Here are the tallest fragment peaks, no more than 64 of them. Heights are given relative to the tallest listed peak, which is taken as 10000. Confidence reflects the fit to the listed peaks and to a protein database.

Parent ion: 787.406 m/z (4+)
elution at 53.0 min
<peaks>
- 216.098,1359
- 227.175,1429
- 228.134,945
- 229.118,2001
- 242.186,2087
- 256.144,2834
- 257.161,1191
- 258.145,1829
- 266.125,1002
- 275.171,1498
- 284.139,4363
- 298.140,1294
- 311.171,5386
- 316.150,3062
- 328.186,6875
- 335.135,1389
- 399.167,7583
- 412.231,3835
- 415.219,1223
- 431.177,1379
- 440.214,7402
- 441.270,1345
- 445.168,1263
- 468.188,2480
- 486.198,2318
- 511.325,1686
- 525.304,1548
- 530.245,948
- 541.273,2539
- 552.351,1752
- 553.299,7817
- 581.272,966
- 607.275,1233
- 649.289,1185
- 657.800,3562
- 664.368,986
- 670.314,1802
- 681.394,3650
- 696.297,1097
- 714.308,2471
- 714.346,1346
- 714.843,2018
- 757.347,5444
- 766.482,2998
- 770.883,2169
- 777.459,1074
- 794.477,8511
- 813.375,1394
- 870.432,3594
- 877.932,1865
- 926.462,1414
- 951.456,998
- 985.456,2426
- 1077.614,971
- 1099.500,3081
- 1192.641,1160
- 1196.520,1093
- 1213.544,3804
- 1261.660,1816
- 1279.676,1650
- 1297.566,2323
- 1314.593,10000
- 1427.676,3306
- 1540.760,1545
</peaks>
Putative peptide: KIPNVELPWDSIDVLITNNDLSEEHQK
Assignment confidence: 0.99
Other contenders: none found
Modifications: none
Calculated monoisotopic mass: 3145.5932 Da
Intensity explained: 90%
Cleavages seen: 20 of 26
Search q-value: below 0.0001
Neutral mass: 3145.595 Da
Residues whose order the peaks leave open: K1-I2, P3-V5, P8-W9, D13-V14, Q26-K27
Ions assigned: 275.171 (y2+); 412.231 (y3+); 541.273 (y4+); 670.314 (y5+); 757.347 (y6+); 870.432 (y7+); 985.456 (y8+); 1099.500 (y9+); 1213.544 (y10+); 607.275 (y10++); 1314.593 (y11+); 657.800 (y11++); 1427.676 (y12+); 714.346 (y12++); 1540.760 (y13+); 770.883 (y13++); 877.932 (y15++); 242.186 (b2+); 552.351 (b5+); 681.394 (b6+); 794.477 (b7+); 1077.614 (b9+); 1192.641 (b10+); 1279.676 (b11+); 257.161 (y2-H2O+); 258.145 (y2-NH3+); 1196.520 (y10-NH3+); 1297.566 (y11-NH3+); 649.289 (y11-NH3++); 664.368 (b6-NH3+); 1261.660 (b11-H2O+); 766.482 (a7+); 216.098 (internal TN); 227.175 (internal LI); 229.118 (internal VE); 256.144 (internal PW-CO); 266.125 (internal HQ); 284.139 (internal PW); 298.140 (internal DSI-H2O); 311.171 (internal PNV); 316.150 (internal DSI); 328.186 (internal IDV); 399.167 (internal PWD); 415.219 (internal SIDV); 431.177 (internal DSID); 440.214 (internal PNVE); 441.270 (internal IDVL); 445.168 (internal TNND); 486.198 (internal PWDS); 553.299 (internal PNVEL); 714.308 (internal PWDSID); 714.843 (y12++ 13C)

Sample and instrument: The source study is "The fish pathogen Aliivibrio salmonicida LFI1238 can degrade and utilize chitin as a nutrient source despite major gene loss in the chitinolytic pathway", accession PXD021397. In terms of species, the sample is from Aliivibrio salmonicida LFI1238. The sample: strain: LFI1238; medium: minimal medium with 1% beta-chitin as sole carbon source; time: mid-exponential phase. The proteins were cleaved with trypsin. Mass spectrometer Q Exactive, fragmentation HCD.